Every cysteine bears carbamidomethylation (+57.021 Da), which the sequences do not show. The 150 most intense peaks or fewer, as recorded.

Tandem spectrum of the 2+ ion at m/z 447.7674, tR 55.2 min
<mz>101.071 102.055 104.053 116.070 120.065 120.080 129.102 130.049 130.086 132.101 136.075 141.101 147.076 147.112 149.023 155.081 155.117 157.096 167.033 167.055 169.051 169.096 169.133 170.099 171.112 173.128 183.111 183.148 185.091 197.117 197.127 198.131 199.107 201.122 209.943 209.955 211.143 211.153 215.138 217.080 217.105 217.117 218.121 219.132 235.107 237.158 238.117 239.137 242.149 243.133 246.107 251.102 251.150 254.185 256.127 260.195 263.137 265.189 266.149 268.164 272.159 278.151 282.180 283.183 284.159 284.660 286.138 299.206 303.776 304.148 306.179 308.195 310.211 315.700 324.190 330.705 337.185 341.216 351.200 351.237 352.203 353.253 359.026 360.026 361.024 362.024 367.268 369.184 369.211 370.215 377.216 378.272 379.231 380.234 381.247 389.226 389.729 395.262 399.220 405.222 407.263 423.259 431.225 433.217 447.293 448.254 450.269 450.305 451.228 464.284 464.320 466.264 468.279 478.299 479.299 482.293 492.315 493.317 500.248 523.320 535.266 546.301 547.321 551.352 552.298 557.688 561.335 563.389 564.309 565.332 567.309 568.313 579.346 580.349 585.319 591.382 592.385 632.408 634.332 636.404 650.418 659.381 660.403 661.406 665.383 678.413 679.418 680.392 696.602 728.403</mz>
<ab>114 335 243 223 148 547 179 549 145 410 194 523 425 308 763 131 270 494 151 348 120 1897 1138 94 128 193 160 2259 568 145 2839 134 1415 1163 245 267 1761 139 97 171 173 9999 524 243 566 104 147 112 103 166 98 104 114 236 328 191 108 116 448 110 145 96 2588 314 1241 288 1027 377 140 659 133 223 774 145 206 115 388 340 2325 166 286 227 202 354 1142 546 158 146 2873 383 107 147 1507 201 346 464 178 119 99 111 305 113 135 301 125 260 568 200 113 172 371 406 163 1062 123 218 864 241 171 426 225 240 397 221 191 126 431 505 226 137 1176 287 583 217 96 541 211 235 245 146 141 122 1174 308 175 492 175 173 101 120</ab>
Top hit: VPLPALSPT
P(correct): 99%
Modified residues: none | Chemical formula: C42H71N9O12 | Precursor error: -2.2 ppm | Share of listed intensity explained: 51% | Cleavages seen: 7 of 8 | Observed mass: 893.520 Da | Specificity: one end was not made by the enzyme
Fragment annotation: 102.055 y1-18; 120.065 y1; 169.133 a2; 197.127 b2; 198.131 b2+i; 199.107 y2-18; 217.117 y2; 218.121 y2+i; 272.159 int ALS; 282.180 int LPA; 283.183 int LPA+i; 286.138 y3-18; 304.148 y3; 308.195 int PLP; 310.211 b3; 369.211 int PALS; 370.215 int PALS+i; 379.231 int PLPA; 380.234 int PLPA+i; 395.262 int LPAL; 399.220 y4-18; 407.263 b4; 450.305 a5; 466.264 int PALSP; 478.299 b5; 479.299 b5+i; 492.315 int PLPAL; 493.317 int PLPAL+i; 563.389 a6; 567.309 y6-18; 568.313 y6-18+i; 579.346 int PLPALS; 580.349 int PLPALS+i; 585.319 y6; 591.382 b6; 592.385 b6+i; 650.418 a7; 660.403 b7-18; 661.406 b7-18+i; 678.413 b7; 679.418 b7+i; 680.392 y7-18

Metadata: The sample was prepared from Actinia fragacea. Conditions of this sample: extract: SDT buffer protein extract, trypsin digest. The enzyme used for digestion was trypsin. Instrument and fragmentation method: Q Exactive HF, HCD.